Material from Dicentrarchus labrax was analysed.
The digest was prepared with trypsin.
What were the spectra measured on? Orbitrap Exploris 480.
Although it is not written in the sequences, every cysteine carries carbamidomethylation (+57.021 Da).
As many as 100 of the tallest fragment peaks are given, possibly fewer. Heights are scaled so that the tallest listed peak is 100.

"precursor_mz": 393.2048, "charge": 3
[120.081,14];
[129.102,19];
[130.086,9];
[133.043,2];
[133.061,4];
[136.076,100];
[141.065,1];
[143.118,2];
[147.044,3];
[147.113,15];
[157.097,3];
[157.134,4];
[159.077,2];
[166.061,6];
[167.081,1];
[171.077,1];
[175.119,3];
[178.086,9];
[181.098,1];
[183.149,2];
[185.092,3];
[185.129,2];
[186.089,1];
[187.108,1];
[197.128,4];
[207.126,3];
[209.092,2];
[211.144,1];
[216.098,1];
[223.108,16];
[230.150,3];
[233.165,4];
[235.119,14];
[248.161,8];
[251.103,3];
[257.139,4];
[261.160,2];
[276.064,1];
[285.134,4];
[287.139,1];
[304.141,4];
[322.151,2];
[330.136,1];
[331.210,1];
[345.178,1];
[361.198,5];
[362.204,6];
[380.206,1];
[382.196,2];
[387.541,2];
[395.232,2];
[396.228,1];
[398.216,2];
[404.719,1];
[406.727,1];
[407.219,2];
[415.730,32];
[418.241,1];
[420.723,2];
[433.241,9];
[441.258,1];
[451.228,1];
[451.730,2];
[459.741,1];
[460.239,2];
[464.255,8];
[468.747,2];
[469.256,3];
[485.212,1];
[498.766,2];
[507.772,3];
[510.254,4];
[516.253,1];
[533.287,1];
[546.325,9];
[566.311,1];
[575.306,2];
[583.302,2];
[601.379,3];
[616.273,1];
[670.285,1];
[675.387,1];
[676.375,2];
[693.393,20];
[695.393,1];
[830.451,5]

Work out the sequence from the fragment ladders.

Taking the precursor at m/z 393.2048 with its charge of 3+, we get a neutral mass of 1176.593 Da.

Starting from water plus a proton (19.018), the y series reads from the C-terminus:
y1 147.113: +128.095 = K
y2 248.161: +101.048 = T
y3 362.204: +114.043 = N
y4 433.241: +71.037 = A
y5 546.325: +113.084 = L/I
y6 693.393: +147.068 = F
y7 830.451: +137.058 = H
Delta mass, final y ion to intact peptide (MH+): 347.15 = residues not identified by this step

Beginning at a proton (1.007), read the b ions from the N-terminus:
b2 251.103: +250.096 = a mass that would fit S + Y
b4 485.212: +234.109 = a mass that would fit A + Y, or F + S, or H + P

Given the precursor mass, the b ion at 251.103 and the y ion at 830.451 break bonds that are 97.05 apart: P

These singly charged ions give only part of the sequence: <250.096>PHFLANTK. Mass does not tell L from I, so L stands for either.

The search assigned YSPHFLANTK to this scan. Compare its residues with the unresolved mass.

The gap of 250.096 is YS, calculated 250.095.
Peptide mass: 1176.593 Da (calculated).

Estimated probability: 99%
Peak annotations:
imm. F: 120.081
y1-H2O: 129.102
y1-NH3: 130.086
imm. Y: 136.076
y1: 147.113
int(SP-CO): 157.097
int(LA-CO): 157.134
int(SP-H2O): 167.081
int(SP): 185.092
int(LA): 185.129
int(AN): 186.089
int(PH-CO): 207.126
int(NT): 216.098
a2: 223.108
y2-H2O: 230.150
int(FL-CO): 233.165
int(PH): 235.119
y2: 248.161
b2: 251.103
int(HF-CO): 257.139
int(FL): 261.160
int(HF): 285.134
int(SPH-H2O): 304.141
int(SPH): 322.151
y3-NH3: 345.178
y3: 362.204
int(HFL): 398.216
y7-H2O 2+: 406.727
y7-NH3 2+: 407.219
y7 2+: 415.730
y4: 433.241
y8 2+: 464.255
int(HFLA): 469.256
b4: 485.212
y9-H2O 2+: 498.766
y9 2+: 507.772
b9 2+: 516.253
y5: 546.325
int(PHFLA): 566.311
y6-H2O: 675.387
y6: 693.393
y7: 830.451